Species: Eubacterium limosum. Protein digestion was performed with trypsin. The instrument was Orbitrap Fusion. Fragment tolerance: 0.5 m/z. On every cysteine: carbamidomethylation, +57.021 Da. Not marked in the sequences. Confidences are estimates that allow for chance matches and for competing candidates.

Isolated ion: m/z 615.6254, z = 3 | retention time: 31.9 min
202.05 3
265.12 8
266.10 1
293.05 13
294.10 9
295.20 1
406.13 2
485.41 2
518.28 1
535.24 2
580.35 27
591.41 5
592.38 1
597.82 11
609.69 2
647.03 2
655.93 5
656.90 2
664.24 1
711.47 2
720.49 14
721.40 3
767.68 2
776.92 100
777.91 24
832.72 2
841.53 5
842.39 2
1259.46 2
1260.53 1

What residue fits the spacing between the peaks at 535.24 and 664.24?
It works out to 129.00, which fits glutamate (E) (residue mass 129.04).

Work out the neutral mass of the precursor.
That works out to 1843.854 Da: (m/z − 1.00728) × 3.

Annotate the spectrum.
265.12 [a2] | 293.05 [b2] | 294.10 [y2] | 406.13 [b3] | 485.41 [y8^2] | 535.24 [b4] | 591.41 [y10^2] | 609.69 [precursor-H2O^3] | 655.93 [y11^2] | 664.24 [b5] | 711.47 [y12-H2O^2] | 720.49 [y12^2] | 776.92 [y13^2] | 841.53 [y14^2]

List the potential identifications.
1. YELEEPDFLGDKDFK, probability 99%

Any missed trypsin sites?
After K12; 1 in total.

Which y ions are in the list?
y2, y8, y10, y11, y12, y13 and y14.